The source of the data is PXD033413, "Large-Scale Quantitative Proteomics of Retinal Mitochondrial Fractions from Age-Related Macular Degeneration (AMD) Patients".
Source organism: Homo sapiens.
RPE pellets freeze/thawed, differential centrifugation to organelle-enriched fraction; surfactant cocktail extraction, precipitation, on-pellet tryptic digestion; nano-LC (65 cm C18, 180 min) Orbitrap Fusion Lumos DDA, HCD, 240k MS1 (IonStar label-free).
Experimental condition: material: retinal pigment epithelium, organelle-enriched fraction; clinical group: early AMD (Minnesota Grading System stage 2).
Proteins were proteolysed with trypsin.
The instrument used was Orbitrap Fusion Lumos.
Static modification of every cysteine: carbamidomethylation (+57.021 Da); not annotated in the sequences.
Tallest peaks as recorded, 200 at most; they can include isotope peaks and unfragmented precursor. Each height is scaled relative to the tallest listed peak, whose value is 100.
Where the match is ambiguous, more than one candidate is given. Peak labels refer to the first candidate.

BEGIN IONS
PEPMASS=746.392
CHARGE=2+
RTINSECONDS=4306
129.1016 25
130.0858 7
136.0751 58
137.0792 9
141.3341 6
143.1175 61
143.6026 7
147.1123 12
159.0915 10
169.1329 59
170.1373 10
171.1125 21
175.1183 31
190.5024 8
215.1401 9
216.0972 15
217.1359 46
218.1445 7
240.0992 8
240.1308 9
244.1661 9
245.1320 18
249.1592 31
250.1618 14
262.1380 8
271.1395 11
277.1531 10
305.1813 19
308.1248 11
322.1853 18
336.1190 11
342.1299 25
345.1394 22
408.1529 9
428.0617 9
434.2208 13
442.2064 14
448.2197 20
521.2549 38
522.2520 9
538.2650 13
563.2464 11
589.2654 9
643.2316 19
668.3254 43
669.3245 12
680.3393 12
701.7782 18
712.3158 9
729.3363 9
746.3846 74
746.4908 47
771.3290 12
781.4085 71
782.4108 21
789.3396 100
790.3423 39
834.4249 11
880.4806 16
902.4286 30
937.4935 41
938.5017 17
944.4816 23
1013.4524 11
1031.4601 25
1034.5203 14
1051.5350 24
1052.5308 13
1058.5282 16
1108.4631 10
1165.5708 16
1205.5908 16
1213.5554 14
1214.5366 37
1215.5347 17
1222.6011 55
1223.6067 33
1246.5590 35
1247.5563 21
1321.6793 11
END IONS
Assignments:
129.1016 y1-H2O
130.0858 y1-NH3
143.1175 a2
147.1123 y1
171.1125 b2
271.1395 internal-VGN
305.1813 y3
434.2208 y4
521.2549 y5
538.2650 b6-NH3
668.3254 y6
669.3245 y6 iso1
781.4085 y7
782.4108 y7 iso1
880.4806 y8
937.4935 y9
938.5017 y9 iso1
1034.5203 y10-NH3
1051.5350 y10
1052.5308 y10 iso1
1165.5708 y11
1205.5908 y12-NH3
1222.6011 y12
1223.6067 y12 iso1
1321.6793 y13
Sequences that fit:
1. GIVGNNGVLFSESAK, 0.99
Molecular formula: C65H106N18O22
Theoretical neutral mass: 1490.7729 Da
Explained intensity: 35%
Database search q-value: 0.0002
Source protein: Methylcrotonoyl-CoA carboxylase beta chain, mitochondrial (MCCC2, Q9HCC0)
Position in protein: 368-382
Precursor neutral mass: 1490.769 Da
Order not fixed by the main ion series: G1-I2, S13-A14